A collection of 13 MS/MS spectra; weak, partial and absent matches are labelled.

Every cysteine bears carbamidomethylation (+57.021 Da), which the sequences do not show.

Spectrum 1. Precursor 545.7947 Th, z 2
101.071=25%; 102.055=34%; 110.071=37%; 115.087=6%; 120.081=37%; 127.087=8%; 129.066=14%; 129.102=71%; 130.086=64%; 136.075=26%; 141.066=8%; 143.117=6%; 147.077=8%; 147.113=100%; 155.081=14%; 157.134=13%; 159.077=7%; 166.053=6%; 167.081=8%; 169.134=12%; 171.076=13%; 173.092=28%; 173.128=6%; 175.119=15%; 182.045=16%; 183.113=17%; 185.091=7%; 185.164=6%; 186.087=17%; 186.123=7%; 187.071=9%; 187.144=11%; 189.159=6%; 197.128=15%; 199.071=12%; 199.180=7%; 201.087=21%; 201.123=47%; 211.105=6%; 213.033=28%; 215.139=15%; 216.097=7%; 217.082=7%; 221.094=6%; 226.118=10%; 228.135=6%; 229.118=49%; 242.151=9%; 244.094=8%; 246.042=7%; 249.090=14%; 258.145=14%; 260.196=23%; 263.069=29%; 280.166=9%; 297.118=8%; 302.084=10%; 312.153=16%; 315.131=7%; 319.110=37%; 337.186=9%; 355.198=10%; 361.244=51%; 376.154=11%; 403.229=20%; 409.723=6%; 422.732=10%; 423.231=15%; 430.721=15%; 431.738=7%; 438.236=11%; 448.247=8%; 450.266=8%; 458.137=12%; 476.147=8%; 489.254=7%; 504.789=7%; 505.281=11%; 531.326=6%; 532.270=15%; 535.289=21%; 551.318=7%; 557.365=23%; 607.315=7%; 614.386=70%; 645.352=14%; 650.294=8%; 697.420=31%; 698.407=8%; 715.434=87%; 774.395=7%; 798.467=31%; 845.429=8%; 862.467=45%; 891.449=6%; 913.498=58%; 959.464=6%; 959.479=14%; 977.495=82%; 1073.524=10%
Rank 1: IDM[Oxidation]TGPVTIK
How sure: firm
Molecular formula: C47H83N11O16S | Theoretical neutral mass: 1089.5740 Da | Source protein: Heme-binding protein 2 (soul5, A0ACD6B660) | Observed mass: 1089.575 Da | Order not fixed by the main ion series: P6-V7
What each peak is:
147.113 → y1
260.196 → y2
361.244 → y3
557.365 → y5
614.386 → y6
715.434 → y7
862.467 → y8
431.738 → y8++
977.495 → y9
489.254 → y9++
229.118 → b2
376.154 → b3
129.102 → y1-H2O
130.086 → y1-NH3
697.420 → y7-H2O
698.407 → y7-NH3
798.467 → y8-CH4SO
422.732 → y8-H2O++
913.498 → y9-CH4SO
959.479 → y9-H2O
211.105 → b2-H2O
312.153 → b3-CH4SO
201.123 → a2
127.087 → int. GP-CO
141.066 → int. TG-H2O
155.081 → int. GP
159.077 → int. TG
169.134 → int. PV-CO
187.144 → int. TI-CO
197.128 → int. PV
215.139 → int. TI
221.094 → int. M[Oxidation]T-CO
249.090 → int. M[Oxidation]T
263.069 → int. DM[Oxidation]
355.198 → int. TGPV

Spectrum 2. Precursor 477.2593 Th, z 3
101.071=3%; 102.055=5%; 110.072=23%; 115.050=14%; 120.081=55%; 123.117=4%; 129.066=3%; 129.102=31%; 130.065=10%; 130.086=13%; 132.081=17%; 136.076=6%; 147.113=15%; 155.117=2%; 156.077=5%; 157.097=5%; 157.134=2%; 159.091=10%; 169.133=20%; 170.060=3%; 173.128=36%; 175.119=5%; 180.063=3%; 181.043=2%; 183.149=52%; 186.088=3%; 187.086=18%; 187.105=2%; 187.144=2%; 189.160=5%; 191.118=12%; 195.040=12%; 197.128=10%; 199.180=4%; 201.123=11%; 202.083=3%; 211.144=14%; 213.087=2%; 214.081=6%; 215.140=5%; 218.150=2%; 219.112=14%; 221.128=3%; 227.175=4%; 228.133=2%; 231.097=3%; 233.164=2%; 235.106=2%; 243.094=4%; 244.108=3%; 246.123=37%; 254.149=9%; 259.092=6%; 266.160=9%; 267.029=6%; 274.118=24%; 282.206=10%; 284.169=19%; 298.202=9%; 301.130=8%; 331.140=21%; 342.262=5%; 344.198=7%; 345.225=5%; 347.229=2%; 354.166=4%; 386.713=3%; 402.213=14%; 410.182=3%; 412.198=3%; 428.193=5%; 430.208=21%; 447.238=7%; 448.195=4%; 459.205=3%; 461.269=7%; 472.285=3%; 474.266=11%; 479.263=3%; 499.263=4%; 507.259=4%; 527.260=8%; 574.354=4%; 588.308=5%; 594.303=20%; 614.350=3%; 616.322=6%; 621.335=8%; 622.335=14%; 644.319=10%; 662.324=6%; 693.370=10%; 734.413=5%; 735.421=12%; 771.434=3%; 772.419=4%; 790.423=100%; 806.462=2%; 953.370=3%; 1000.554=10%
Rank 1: SWGVPIPVFYHK
How sure: firm
Molecular formula: C72H100N16O15 | Theoretical neutral mass: 1428.7554 Da | Source protein: isoleucine--tRNA ligase (iars2, F1QUQ0) | Observed mass: 1428.756 Da | Order not fixed by the main ion series: S1-W2
What each peak is:
147.113 → y1
284.169 → y2
447.238 → y3
594.303 → y4
693.370 → y5
790.423 → y6
1000.554 → y8
274.118 → b2
331.140 → b3
430.208 → b4
527.260 → b5
129.102 → y1-H2O
130.086 → y1-NH3
266.160 → y2-H2O
412.198 → b4-H2O
622.335 → b6-H2O
246.123 → a2
402.213 → a4
499.263 → a5
157.097 → int. GV
169.133 → int. VP-CO
183.149 → int. PI-CO
197.128 → int. VP
211.144 → int. PI
244.108 → int. WG
254.149 → int. GVP
301.130 → int. YH
344.198 → int. PVF
448.195 → int. FYH
507.259 → int. PVFY
644.319 → int. PVFYH
110.072 → immonium H
120.081 → immonium F
136.076 → immonium Y
159.091 → immonium W

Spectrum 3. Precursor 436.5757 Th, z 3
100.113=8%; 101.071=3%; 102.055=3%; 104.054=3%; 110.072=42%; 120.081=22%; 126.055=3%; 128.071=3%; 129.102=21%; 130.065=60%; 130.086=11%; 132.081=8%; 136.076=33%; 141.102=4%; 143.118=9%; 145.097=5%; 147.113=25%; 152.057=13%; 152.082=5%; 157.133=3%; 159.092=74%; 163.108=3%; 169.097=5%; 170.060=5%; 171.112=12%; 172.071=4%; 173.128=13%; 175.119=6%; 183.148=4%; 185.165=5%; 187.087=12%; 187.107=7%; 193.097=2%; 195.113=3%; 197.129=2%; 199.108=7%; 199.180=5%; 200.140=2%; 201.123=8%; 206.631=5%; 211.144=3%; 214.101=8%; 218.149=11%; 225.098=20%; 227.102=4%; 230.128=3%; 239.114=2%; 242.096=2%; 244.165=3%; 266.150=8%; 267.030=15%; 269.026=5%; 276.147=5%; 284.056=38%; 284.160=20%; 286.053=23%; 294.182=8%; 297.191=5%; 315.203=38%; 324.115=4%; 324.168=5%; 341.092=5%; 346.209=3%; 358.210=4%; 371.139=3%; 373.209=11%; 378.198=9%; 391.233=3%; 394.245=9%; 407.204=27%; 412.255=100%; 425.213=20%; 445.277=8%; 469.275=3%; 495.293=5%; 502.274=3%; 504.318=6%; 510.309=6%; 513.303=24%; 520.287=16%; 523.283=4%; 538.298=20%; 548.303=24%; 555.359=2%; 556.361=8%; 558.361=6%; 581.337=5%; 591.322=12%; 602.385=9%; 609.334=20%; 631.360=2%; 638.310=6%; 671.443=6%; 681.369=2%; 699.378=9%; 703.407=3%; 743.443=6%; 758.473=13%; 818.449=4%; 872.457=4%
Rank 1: HSVTLAWTPPAK
How sure: firm
Molecular formula: C61H94N16O16 | Theoretical neutral mass: 1306.7034 Da | Source protein: Titin isoform X1 (ttn.2, A0AC58GHF7) | Observed mass: 1306.705 Da | Order not fixed by the main ion series: H1-S2
What each peak is:
147.113 → y1
218.149 → y2
315.203 → y3
412.255 → y4
206.631 → y4++
513.303 → y5
699.378 → y6
225.098 → b2
324.168 → b3
425.213 → b4
538.298 → b5
609.334 → b6
129.102 → y1-H2O
130.086 → y1-NH3
200.140 → y2-H2O
201.123 → y2-NH3
297.191 → y3-H2O
394.245 → y4-H2O
495.293 → y5-H2O
681.369 → y6-H2O
407.204 → b4-H2O
520.287 → b5-H2O
591.322 → b6-H2O
581.337 → a6
141.102 → int. PA-CO
169.097 → int. PA
171.112 → int. TP-CO
187.107 → int. SV
195.113 → int. PP
199.108 → int. TP
266.150 → int. PPA
110.072 → immonium H
159.092 → immonium W

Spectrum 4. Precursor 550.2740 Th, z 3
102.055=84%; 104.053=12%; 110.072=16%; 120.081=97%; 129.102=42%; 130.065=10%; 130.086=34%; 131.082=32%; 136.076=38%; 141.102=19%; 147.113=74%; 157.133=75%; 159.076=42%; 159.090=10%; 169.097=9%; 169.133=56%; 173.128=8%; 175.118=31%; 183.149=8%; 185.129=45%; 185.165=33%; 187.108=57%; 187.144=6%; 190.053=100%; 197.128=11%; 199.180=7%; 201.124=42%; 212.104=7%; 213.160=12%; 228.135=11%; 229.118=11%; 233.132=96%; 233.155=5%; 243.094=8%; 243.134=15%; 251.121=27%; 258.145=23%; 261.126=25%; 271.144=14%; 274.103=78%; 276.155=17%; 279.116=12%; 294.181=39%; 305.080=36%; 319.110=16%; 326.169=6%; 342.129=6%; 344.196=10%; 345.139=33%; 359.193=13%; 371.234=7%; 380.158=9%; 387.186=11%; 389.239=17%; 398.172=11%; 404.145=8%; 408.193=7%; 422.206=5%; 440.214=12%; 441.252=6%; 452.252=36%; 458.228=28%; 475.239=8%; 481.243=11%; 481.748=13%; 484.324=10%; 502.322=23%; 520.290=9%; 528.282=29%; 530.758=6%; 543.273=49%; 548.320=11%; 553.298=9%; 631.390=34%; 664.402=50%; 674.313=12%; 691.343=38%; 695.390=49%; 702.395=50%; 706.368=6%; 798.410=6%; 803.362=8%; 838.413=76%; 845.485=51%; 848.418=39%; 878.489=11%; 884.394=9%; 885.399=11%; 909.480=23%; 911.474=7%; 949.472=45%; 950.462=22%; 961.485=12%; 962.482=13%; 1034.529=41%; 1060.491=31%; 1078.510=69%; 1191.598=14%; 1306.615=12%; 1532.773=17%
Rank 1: EKEAIESDRSDLEK
How sure: firm
Molecular formula: C67H113N19O29 | Theoretical neutral mass: 1647.7952 Da | Source protein: Uncharacterized protein si:ch211-250g4.3 (si:ch211-250g4.3, A0A8N7T6X5) | Observed mass: 1647.800 Da | Order not fixed by the main ion series: E1-K2, S7-D11
What each peak is:
147.113 → y1
276.155 → y2
389.239 → y3
949.472 → y8
475.239 → y8++
1078.510 → y9
1191.598 → y10
258.145 → b2
387.186 → b3
458.228 → b4
129.102 → y1-H2O
130.086 → y1-NH3
371.234 → y3-H2O
1060.491 → y9-H2O
530.758 → y9-H2O++
440.214 → b4-H2O
553.298 → b5-H2O
884.394 → b8-H2O
885.399 → b8-NH3
102.055 → a1
359.193 → a3

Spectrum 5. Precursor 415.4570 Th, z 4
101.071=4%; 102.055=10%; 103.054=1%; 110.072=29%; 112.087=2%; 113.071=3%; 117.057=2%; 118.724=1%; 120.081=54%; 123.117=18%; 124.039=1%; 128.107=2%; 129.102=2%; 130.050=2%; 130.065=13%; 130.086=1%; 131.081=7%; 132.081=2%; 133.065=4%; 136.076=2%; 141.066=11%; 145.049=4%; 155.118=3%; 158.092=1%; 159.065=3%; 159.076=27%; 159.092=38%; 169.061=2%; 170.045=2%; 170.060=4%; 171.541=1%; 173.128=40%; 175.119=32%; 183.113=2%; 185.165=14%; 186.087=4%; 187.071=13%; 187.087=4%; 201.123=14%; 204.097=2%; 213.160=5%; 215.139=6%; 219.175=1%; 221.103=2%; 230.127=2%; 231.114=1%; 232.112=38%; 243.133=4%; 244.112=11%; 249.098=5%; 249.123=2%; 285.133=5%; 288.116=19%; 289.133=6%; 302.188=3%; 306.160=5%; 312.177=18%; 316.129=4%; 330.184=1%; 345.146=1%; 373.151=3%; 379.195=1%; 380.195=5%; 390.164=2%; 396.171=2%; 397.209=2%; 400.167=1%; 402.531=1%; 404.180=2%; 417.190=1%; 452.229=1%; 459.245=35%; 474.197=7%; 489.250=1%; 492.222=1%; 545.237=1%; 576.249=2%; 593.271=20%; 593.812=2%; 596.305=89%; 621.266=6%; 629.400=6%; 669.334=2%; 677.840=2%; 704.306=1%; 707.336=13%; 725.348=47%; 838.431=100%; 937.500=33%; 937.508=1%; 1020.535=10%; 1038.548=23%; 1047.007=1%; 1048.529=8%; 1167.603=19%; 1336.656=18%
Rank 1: TGEWFTVLEHFHR
How sure: firm
Molecular formula: C78H107N21O20 | Theoretical neutral mass: 1657.8001 Da | Source protein: Myosin-binding protein H (mybpha, A0A8M6Z3P8) | Observed mass: 1657.799 Da | Order not fixed by the main ion series: T1-G2
What each peak is:
175.119 → y1
312.177 → y2
459.245 → y3
230.127 → y3++
596.305 → y4
725.348 → y5
838.431 → y6
937.500 → y7
1038.548 → y8
159.076 → b2
288.116 → b3
474.197 → b4
621.266 → b5
158.092 → y1-NH3
707.336 → y5-H2O
1020.535 → y8-H2O
1167.603 → y9-H2O
677.840 → y10-NH3++
141.066 → b2-H2O
704.306 → b6-H2O
131.081 → a2
593.271 → a5
169.061 → int. GE-H2O
173.128 → int. TV-CO
183.113 → int. TV-H2O
185.165 → int. VL-CO
187.071 → int. GE
201.123 → int. TV
213.160 → int. VL
215.139 → int. LE-CO
231.114 → int. FT-H2O
243.133 → int. LE
249.123 → int. FT
285.133 → int. HF
316.129 → int. EW
373.151 → int. GEW
380.195 → int. LEH
102.055 → immonium E
110.072 → immonium H
112.087 → immonium R-NH3
120.081 → immonium F
159.092 → immonium W

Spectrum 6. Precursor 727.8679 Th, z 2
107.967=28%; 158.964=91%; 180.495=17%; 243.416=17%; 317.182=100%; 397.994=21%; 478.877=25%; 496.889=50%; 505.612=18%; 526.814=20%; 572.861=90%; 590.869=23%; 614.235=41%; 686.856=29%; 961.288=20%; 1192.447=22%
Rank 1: TSKSMFELQDLR
How sure: tentative
Observed mass: 1453.721 Da
What each peak is:
317.182 → b3

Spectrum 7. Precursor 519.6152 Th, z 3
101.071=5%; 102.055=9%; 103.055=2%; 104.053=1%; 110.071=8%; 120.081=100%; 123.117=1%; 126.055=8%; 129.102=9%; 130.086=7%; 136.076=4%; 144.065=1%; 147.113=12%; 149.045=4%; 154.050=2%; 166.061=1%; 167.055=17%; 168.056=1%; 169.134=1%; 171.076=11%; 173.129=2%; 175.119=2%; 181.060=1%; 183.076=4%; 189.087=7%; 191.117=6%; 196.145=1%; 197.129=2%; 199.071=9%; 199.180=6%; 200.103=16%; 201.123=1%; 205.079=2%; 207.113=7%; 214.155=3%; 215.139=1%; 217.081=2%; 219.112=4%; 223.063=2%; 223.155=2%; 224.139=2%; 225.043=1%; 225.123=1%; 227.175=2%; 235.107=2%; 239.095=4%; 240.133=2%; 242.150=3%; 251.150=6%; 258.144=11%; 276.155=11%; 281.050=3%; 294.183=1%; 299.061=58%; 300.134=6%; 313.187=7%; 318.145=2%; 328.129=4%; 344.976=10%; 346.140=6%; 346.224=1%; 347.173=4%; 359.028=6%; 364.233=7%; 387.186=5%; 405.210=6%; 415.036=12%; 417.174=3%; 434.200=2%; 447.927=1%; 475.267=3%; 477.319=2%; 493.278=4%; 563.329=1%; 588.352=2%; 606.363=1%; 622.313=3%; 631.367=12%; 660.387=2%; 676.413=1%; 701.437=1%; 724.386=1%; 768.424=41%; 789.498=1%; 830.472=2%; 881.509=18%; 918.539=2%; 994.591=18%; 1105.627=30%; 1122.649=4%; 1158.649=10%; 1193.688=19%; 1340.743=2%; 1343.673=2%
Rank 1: ESFAQLIHLLEEK
How sure: firm
Molecular formula: C71H113N17O22 | Theoretical neutral mass: 1555.8246 Da | Source protein: ADP-ribosylation factor-like protein 15 (arl15b, F1RDR4) | Observed mass: 1555.824 Da | Order not fixed by the main ion series: E1-S2, L9-E11
What each peak is:
147.113 → y1
276.155 → y2
631.367 → y5
768.424 → y6
881.509 → y7
994.591 → y8
1122.649 → y9
1193.688 → y10
1340.743 → y11
217.081 → b2
129.102 → y1-H2O
130.086 → y1-NH3
258.144 → y2-H2O
387.186 → y3-H2O
1105.627 → y9-NH3
199.071 → b2-H2O
346.140 → b3-H2O
417.174 → b4-H2O
102.055 → a1
189.087 → a2
191.117 → int. FA-CO
199.180 → int. LI-CO
200.103 → int. AQ
207.113 → int. SF-CO
214.155 → int. QL-CO
219.112 → int. FA
223.155 → int. IH-CO
227.175 → int. LI
235.107 → int. SF
242.150 → int. QL
251.150 → int. IH
313.187 → int. AQL
347.173 → int. FAQ
364.233 → int. LIH
434.200 → int. SFAQ
477.319 → int. LIHL
493.278 → int. HLLE
101.071 → immonium Q
110.071 → immonium H
120.081 → immonium F

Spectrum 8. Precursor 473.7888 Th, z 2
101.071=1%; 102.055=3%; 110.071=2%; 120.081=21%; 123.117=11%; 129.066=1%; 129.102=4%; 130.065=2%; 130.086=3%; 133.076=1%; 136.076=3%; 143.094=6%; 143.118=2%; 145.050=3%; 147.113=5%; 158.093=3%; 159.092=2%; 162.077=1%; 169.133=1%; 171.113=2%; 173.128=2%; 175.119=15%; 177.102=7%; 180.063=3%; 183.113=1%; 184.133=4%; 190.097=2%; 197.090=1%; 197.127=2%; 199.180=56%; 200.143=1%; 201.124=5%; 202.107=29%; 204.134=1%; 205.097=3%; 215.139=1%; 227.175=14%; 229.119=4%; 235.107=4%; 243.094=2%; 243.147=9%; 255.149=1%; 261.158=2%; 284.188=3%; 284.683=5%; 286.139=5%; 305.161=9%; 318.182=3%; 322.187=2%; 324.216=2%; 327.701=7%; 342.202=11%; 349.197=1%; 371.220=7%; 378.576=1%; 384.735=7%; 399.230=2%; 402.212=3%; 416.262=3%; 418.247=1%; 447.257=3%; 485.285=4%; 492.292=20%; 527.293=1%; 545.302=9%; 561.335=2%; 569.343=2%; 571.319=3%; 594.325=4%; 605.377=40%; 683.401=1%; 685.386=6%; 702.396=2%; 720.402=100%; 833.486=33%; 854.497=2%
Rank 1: ILDLGLFR
How sure: firm
Molecular formula: C45H75N11O11 | Theoretical neutral mass: 945.5648 Da | Source protein: Receptor tyrosine kinase-like orphan receptor 2 (ror2, E7FCE4) | Observed mass: 945.563 Da | Order not fixed by the main ion series: G5-L6
What each peak is:
175.119 → y1
322.187 → y2
492.292 → y4
605.377 → y5
720.402 → y6
833.486 → y7
227.175 → b2
342.202 → b3
158.093 → y1-NH3
305.161 → y2-NH3
418.247 → y3-NH3
702.396 → y6-H2O
199.180 → a2
143.118 → int. LG-CO
171.113 → int. LG
201.124 → int. LD-CO
229.119 → int. LD
261.158 → int. LF
286.139 → int. DLG
318.182 → int. GLF
120.081 → immonium F

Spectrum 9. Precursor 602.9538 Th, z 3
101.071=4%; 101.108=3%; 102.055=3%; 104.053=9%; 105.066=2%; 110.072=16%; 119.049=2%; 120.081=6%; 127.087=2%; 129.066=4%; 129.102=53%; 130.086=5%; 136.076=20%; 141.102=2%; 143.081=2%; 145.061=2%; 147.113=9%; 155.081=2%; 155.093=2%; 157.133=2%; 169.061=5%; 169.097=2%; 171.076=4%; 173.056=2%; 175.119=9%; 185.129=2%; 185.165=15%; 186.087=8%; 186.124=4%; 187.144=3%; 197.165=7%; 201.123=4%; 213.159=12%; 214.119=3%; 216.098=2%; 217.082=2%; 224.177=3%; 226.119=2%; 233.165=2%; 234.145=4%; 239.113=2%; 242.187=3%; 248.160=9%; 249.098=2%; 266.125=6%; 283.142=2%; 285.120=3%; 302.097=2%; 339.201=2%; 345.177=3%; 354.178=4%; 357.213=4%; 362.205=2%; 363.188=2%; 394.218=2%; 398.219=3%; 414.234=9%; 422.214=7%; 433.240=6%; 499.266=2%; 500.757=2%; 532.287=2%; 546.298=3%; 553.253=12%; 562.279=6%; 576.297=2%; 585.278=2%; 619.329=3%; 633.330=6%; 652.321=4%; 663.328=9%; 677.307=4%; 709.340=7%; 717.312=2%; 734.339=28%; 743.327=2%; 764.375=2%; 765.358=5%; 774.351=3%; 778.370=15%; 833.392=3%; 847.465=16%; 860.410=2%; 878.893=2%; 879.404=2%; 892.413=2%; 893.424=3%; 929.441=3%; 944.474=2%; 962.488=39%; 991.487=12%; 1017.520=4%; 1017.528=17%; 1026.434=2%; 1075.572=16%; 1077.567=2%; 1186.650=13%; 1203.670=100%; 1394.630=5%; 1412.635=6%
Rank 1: LFHTIDSDNTSNVDTK
How sure: good
Molecular formula: C76H119N21O30 | Theoretical neutral mass: 1805.8432 Da | Source protein: N-terminal EF-hand calcium-binding protein 2 (necab2, A3KQL1) | Observed mass: 1805.840 Da | Order not fixed by the main ion series: L1-H3, I5-D8, N12-V13
What each peak is:
147.113 → y1
248.160 → y2
363.188 → y3
576.297 → y5
663.328 → y6
764.375 → y7
398.219 → b3
499.266 → b4
929.441 → b8
129.102 → y1-H2O
130.086 → y1-NH3
345.177 → y3-H2O
860.410 → y8-H2O
233.165 → a2
101.108 → immonium K
110.072 → immonium H
120.081 → immonium F

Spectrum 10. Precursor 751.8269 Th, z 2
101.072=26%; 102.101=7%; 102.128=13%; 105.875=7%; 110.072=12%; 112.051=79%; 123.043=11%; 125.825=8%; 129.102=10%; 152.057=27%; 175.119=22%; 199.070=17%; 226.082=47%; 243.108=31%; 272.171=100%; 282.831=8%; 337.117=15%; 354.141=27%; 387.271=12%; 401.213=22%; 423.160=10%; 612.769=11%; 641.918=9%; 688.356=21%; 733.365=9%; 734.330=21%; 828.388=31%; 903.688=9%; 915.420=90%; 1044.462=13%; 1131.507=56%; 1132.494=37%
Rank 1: ENQSESGQNQEPR
How sure: firm
Molecular formula: C57H91N21O27 | Theoretical neutral mass: 1501.6393 Da | Source protein: Y-box-binding protein 1 (ybx1, B5DE31) | Observed mass: 1501.639 Da | Order not fixed by the main ion series: E1-Q3, G7-Q10
What each peak is:
175.119 → y1
272.171 → y2
401.213 → y3
828.388 → y7
915.420 → y8
1044.462 → y9
1131.507 → y10
226.082 → b2-H2O
354.141 → b3-H2O
243.108 → int. NQ
101.072 → immonium Q

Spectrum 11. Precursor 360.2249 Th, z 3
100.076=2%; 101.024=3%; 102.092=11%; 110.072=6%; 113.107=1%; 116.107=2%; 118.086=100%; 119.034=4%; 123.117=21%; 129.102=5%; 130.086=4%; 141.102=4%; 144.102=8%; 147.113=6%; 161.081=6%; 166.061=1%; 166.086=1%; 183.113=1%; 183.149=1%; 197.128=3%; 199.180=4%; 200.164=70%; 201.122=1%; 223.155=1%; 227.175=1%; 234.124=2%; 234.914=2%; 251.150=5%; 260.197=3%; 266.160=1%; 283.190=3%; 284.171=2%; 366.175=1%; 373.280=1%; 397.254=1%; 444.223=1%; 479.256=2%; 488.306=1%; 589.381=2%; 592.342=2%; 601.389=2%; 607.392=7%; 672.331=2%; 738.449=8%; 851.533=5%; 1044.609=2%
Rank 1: NLLHLDIIK
How sure: good
Molecular formula: C50H87N13O13 | Theoretical neutral mass: 1077.6546 Da | Source protein: WD repeat domain 36 (wdr36, A3KPR1) | Observed mass: 1077.653 Da | Order not fixed by the main ion series: N1-L2
What each peak is:
147.113 → y1
260.197 → y2
373.280 → y3
488.306 → y4
601.389 → y5
738.449 → y6
851.533 → y7
129.102 → y1-H2O
130.086 → y1-NH3
110.072 → immonium H

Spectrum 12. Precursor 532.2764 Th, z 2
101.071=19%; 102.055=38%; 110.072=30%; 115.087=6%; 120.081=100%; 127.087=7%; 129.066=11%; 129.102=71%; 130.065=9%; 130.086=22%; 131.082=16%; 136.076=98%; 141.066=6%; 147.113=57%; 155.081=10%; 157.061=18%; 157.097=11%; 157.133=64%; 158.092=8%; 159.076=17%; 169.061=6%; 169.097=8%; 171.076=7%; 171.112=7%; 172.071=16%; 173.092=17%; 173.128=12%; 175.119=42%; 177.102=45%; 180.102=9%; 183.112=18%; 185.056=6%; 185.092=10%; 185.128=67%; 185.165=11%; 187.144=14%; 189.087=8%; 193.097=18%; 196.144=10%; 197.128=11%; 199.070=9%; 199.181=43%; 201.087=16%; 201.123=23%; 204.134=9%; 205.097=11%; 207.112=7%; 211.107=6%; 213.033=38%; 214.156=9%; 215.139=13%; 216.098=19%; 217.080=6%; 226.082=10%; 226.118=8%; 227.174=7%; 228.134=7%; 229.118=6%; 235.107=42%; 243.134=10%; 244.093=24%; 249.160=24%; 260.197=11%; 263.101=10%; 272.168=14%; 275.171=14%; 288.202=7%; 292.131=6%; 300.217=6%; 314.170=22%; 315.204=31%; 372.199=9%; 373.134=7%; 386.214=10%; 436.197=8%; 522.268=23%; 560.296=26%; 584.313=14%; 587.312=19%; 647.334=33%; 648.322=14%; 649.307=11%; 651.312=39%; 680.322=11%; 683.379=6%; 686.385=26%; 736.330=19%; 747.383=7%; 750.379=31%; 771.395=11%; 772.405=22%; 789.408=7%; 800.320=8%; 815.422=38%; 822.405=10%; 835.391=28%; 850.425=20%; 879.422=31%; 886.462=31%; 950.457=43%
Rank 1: IAEVESM[Oxidation]LR
How sure: firm
Molecular formula: C44H78N12O16S | Theoretical neutral mass: 1062.5379 Da | Source protein: Laminin subunit alpha-5 isoform X1 (lama5, A0AC58IIP2) | Observed mass: 1062.538 Da | Order not fixed by the main ion series: S6-M7
What each peak is:
175.119 → y1
288.202 → y2
522.268 → y4
651.312 → y5
750.379 → y6
879.422 → y7
950.457 → y8
185.128 → b2
314.170 → b3
158.092 → y1-NH3
587.312 → y5-CH4SO
686.385 → y6-CH4SO
815.422 → y7-CH4SO
886.462 → y8-CH4SO
157.133 → a2
102.055 → immonium E

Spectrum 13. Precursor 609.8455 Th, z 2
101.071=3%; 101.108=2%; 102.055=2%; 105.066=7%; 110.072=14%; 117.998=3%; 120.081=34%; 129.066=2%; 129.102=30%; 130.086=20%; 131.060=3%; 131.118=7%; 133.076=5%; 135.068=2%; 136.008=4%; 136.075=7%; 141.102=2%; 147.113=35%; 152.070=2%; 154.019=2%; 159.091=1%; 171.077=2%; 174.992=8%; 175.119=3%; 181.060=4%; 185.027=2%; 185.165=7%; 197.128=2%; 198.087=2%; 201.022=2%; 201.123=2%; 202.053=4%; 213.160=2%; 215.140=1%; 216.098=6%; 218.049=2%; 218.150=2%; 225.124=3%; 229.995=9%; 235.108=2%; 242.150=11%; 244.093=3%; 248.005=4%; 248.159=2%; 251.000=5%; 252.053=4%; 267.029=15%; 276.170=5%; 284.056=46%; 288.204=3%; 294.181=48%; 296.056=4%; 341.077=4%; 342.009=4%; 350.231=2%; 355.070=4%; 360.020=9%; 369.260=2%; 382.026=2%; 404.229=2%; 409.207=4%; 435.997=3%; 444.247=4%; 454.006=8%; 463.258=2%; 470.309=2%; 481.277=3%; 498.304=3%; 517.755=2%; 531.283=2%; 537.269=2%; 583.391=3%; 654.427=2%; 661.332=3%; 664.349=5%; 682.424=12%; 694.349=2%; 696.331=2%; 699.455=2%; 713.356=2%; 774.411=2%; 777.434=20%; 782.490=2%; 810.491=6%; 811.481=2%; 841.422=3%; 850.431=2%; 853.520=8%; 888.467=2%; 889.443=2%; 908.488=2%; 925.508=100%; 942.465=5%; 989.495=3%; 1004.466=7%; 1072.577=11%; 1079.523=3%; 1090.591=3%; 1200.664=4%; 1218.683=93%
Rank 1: LVREIAQDFK
How sure: firm
Molecular formula: C55H91N15O16 | Theoretical neutral mass: 1217.6768 Da | Observed mass: 1217.676 Da | Order not fixed by the main ion series: L1-V2, I5-A6
What each peak is:
147.113 → y1
294.181 → y2
409.207 → y3
537.269 → y4
850.431 → y7
213.160 → b2
369.260 → b3
498.304 → b4
682.424 → b6
925.508 → b8
463.258 → b8++
1072.577 → b9
129.102 → y1-H2O
130.086 → y1-NH3
276.170 → y2-H2O
481.277 → b4-NH3
908.488 → b8-NH3
185.165 → a2
470.309 → a4
654.427 → a6
1218.683 → precursor
101.071 → immonium Q
101.108 → immonium K
102.055 → immonium E
120.081 → immonium F

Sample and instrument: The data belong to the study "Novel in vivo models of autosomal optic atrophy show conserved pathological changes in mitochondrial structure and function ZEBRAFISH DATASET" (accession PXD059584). Taxonomy: Danio rerio. The study tests how loss of Opa1, the gene behind autosomal optic atrophy, affects mitochondrial proteins in vivo, using zebrafish opa1 crispant larvae. Heads of opa1 crispant and buffer-injected control larvae at about 123 hours post fertilisation were compared by label-free proteomics. Digested with trypsin. Measurements were performed with Q Exactive as the instrument. Fragment m/z values are singly charged equivalents where a charge could be assigned, and as recorded otherwise.